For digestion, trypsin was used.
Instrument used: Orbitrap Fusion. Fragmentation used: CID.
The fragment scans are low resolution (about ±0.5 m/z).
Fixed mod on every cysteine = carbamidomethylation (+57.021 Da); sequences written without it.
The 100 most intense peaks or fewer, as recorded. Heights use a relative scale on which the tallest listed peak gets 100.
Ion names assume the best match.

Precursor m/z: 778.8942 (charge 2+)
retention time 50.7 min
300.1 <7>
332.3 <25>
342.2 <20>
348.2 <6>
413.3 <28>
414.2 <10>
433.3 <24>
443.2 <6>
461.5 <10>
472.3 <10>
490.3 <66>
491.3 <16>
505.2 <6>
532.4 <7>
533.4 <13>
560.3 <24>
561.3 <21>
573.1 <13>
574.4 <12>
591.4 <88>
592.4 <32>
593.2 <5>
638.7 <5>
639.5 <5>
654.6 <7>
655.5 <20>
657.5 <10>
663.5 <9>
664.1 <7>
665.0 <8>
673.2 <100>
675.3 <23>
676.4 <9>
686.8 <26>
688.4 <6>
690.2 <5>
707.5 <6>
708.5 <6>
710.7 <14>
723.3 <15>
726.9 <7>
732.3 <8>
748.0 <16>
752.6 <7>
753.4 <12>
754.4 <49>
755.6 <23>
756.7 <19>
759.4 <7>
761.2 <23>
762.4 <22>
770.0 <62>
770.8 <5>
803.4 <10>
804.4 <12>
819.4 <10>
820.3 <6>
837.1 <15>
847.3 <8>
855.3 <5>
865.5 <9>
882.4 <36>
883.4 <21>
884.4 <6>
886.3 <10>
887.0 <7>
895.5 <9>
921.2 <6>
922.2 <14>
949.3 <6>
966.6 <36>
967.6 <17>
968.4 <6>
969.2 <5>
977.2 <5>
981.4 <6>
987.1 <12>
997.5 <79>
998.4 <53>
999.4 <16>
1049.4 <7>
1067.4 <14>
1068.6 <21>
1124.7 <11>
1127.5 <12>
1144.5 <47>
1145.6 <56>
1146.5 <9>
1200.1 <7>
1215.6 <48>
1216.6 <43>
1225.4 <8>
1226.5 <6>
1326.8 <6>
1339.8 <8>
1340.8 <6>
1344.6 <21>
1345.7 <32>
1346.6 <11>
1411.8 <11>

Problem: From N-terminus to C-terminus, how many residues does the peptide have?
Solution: Number of residues: 14.

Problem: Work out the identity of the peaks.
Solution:
* 332.3 = y(3)
* 433.3 = y(4)
* 490.3 = y(5)
* 591.4 = y(6)
* 754.4 = y(7)
* 882.4 = y(8)
* 997.5 = y(9)
* 1144.5 = y(10)
* 1215.6 = y(11)
* 1344.6 = y(12)
* 673.2 = y(12)++
* 342.2 = b(3)
* 413.3 = b(4)
* 560.3 = b(5)
* 675.3 = b(6)
* 803.4 = b(7)
* 966.6 = b(8)
* 1067.4 = b(9)
* 1124.7 = b(10)
* 1225.4 = b(11)
* 1049.4 = b(9)-H2O
* 532.4 = a(5)
* 770.0 = precursor-H2O++
* 414.2 = b(4) isotope
* 491.3 = y(5) isotope
* 592.4 = y(6) isotope
* 676.4 = b(6) isotope
* 883.4 = y(8) isotope
* 967.6 = b(8) isotope
* 998.4 = y(9) isotope
* 1216.6 = y(11) isotope
* 1226.5 = b(11) isotope

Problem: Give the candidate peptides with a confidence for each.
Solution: LVEAFDQYTGTNAK
Est. probability: 0.99

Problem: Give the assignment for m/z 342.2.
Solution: The ion b(3) accounts for m/z 342.2: the first 3 residues (LVE), charge 1+.

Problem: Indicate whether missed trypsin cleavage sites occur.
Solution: None.